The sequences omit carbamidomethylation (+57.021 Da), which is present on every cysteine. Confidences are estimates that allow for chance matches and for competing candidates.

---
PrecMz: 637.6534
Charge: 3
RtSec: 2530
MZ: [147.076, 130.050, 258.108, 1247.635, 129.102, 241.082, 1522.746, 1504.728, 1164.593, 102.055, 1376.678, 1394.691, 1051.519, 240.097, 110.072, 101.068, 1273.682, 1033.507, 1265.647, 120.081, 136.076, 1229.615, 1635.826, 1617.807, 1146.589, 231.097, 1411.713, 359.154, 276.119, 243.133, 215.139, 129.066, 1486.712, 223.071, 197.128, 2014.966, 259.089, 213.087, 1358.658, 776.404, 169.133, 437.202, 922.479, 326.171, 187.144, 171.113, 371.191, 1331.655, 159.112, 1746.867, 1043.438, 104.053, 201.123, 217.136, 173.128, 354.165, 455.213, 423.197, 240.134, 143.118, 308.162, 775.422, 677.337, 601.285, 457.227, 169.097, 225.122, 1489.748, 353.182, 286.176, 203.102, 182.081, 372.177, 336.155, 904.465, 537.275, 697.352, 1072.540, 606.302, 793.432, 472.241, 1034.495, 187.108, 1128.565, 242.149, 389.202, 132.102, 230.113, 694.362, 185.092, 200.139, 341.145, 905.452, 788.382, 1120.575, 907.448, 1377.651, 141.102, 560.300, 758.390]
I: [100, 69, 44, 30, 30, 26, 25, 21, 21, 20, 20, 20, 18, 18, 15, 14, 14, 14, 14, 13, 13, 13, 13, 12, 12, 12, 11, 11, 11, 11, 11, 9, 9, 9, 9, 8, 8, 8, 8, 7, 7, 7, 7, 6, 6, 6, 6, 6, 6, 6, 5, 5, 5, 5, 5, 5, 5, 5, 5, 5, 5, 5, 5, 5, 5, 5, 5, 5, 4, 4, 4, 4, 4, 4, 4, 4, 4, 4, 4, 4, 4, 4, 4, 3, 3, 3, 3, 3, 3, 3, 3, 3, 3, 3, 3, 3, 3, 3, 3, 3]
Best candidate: QKHTQAVEELTEQLEQ 0.99
Modifications: none | Mass error: +0.1 ppm | Backbone bonds with an ion: 10 of 15 | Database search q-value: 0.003 | Protein: Myosin-11 (Myh11, O08638)
Ion assignments: 102.055 imm. E, 110.072 imm. H, 120.081 b2-18^2+, 129.066 y1-18, 130.050 y1-17, 143.118 int(AV-28), 147.076 y1, 171.113 int(AV), 187.144 int(LT-28), 197.128 int(LT-18), 203.102 int(TE-28), 213.087 int(TE-18), 215.139 int(LT), 225.122 int(EL-18), 230.113 int(TQ), 231.097 int(TE), 240.134 b2-17, 242.149 int(QL), 243.133 int(EL), 258.108 y2-18, 259.089 y2-17, 276.119 y2, 341.145 int(TEQ-18), 359.154 int(TEQ), 371.191 y3-18, 372.177 y3-17, 389.202 y3, 472.241 int(LTEQ), 606.302 b5-17, 677.337 b6-17, 694.362 b6, 775.422 b7-18, 776.404 b7-17, 793.432 b7, 904.465 b8-18, 905.452 b8-17, 922.479 b8, 1033.507 b9-18, 1034.495 b9-17, 1051.519 b9, 1146.589 b10-18, 1164.593 b10, 1247.635 b11-18, 1265.647 b11, 1376.678 b12-18, 1377.651 b12-17, 1394.691 b12, 1504.728 b13-18, 1522.746 b13, 1617.807 b14-18, 1635.826 b14, 1746.867 b15-18

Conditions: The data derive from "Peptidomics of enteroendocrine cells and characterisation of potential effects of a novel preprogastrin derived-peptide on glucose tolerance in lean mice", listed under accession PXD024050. Organism: Mus musculus. The peptides were measured without protease digestion. MS/MS acquired on Q Exactive.